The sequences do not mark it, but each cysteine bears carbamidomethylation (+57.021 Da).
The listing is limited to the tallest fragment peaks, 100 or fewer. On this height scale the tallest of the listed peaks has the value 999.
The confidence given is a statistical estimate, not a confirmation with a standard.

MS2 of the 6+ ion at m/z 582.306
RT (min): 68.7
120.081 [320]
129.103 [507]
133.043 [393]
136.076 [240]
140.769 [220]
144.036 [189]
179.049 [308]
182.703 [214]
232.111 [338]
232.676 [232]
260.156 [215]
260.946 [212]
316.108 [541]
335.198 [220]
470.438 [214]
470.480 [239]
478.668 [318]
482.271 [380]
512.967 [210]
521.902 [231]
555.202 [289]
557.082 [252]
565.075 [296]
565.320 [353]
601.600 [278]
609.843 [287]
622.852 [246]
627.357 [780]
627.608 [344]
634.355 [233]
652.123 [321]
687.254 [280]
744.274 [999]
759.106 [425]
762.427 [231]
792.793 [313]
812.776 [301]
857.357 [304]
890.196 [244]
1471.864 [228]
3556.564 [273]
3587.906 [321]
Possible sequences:
- DKRFSGTVKLKYIPRPKMQVCVLGDQQHC - low, 60%
Neutral mass: 3487.792 Da
Matched peaks: y1 (179.05); y2 (316.11); y5 (687.25); y6 (744.27); y7 (857.36); b13+++ (512.97); y4-NH3 (555.20); immonium F (120.08); immonium C(cam) (133.04); immonium Y (136.08)

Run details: This one is from Trichoplusia ni. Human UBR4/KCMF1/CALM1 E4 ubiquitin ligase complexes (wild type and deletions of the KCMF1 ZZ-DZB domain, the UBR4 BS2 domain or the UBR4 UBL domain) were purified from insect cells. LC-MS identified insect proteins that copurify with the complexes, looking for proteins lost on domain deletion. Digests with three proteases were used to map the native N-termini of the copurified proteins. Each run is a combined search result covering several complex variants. Experimental condition: strain: High Five cells; material: purified recombinant human UBR4/KCMF1/CALM1 complex with copurified insect proteins; extract: HisTrap affinity and size-exclusion purification. The proteins underwent Asp-N digestion. Mass spectrometer Orbitrap Exploris 480, fragmentation HCD.